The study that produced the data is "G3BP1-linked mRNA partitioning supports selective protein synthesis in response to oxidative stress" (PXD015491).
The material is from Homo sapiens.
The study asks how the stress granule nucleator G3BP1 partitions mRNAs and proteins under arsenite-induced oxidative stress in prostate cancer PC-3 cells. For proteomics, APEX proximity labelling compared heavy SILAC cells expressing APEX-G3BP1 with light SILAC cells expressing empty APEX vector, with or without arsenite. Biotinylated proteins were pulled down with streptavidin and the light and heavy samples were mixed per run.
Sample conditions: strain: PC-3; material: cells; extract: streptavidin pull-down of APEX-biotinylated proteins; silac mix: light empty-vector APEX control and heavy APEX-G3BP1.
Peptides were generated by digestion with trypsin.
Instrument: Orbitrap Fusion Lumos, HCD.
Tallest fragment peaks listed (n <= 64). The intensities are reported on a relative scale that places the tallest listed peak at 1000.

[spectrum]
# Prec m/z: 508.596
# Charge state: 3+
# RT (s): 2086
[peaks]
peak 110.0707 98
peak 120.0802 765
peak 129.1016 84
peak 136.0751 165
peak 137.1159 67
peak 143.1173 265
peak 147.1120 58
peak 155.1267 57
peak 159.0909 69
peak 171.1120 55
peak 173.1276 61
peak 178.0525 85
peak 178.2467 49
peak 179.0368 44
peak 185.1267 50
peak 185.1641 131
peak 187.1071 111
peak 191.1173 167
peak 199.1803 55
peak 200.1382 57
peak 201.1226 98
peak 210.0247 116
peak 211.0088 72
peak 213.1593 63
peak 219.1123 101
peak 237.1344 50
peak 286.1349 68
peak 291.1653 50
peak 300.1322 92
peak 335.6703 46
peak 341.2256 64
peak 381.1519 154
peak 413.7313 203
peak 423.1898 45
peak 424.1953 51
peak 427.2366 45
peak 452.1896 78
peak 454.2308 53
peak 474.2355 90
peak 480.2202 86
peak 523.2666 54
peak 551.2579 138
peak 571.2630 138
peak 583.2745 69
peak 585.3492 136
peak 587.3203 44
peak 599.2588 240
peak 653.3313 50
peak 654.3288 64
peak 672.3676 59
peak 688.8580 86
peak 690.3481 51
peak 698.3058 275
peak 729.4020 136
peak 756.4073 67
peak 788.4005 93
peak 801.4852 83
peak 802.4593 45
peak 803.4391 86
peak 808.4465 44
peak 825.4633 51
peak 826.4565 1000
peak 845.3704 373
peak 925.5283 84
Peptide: FADQHVPGSPFSVK[+8.0142]
ID confidence: 99%
Modifications: a heavy SILAC label on K14; Chemical formula: C64[13C]6H102N16[15N]2O20; Monoisotopic mass: 1522.7660 Da; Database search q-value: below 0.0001; Neutral mass: 1522.766 Da; Order not shown by the fragments: D3-H5, G8-S9, P10-F11, S12-V13
Annotation: 155.1267 -> y1; 341.2256 -> y3; 585.3492 -> y5; 729.4020 -> y7; 826.4565 -> y8; 413.7313 -> y8++; 925.5283 -> y9; 653.3313 -> y12++; 688.8580 -> y13++; 219.1123 -> b2; 599.2588 -> b5; 300.1322 -> b5++; 137.1159 -> y1-H2O; 808.4465 -> y8-H2O; 583.2745 -> b11-H2O++; 191.1173 -> a2; 571.2630 -> a5; 187.1071 -> internal SV; 237.1344 -> internal HV; 381.1519 -> internal DQH; 452.1896 -> internal ADQH; 480.2202 -> internal DQHV; 110.0707 -> imm(H); 120.0802 -> imm(F)